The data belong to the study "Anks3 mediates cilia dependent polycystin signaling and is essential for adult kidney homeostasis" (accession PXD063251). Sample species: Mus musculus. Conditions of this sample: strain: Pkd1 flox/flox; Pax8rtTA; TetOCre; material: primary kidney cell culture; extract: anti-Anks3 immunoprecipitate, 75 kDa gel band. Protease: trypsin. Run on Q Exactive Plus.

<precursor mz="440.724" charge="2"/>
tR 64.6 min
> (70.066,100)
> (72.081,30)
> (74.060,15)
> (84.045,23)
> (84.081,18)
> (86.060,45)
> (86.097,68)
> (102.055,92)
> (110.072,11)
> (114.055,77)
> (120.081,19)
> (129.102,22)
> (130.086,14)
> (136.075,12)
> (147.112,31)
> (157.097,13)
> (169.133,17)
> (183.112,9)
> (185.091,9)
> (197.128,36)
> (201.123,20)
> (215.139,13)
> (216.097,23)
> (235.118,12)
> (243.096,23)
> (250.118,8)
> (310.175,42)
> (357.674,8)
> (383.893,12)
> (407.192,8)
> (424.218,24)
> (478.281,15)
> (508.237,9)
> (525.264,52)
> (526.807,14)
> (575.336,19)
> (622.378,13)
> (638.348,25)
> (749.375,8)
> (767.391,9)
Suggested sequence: (+42.01)-AELTNYK
Match probability: 0.90
Could also be: (+42.01)-AEITNYK, probability 0.10
The I/L forms fit the peaks equally well.
Elemental formula: C39H61N9O14
Cleavages seen: 6 of 6
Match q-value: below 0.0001
Observed mass: 879.433 Da
Order not shown by the fragments: none
Labelled peaks, assuming the first: immonium T = 74.060, immonium E-H2O = 84.045, immonium K-NH3 = 84.081, a1 = 86.060, immonium L/I = 86.097, immonium E = 102.055, b1 = 114.055, y1-H2O = 129.102, y1-NH3 = 130.086, immonium Y = 136.075, y1 = 147.112, internal LT-H2O = 197.128, internal LT = 215.139, internal TN = 216.097, b2 = 243.096, y2 = 310.175, y3-NH3 = 407.192, y3 = 424.218, y4-NH3 = 508.237, y4 = 525.264, y5 = 638.348, y6-H2O = 749.375, y6 = 767.391